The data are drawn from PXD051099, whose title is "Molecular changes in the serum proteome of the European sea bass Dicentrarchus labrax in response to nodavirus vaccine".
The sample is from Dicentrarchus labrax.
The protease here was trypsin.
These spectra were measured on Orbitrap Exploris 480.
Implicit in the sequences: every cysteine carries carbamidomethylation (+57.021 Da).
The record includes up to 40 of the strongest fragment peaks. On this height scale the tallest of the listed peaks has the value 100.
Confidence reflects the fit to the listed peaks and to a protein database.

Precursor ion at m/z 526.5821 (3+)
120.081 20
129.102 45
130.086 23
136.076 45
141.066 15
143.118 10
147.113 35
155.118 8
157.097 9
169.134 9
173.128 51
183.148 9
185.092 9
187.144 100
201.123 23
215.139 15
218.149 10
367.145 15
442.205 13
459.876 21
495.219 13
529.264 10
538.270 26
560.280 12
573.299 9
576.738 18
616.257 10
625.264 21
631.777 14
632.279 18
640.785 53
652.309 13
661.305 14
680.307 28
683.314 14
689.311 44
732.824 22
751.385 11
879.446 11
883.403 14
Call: unidentified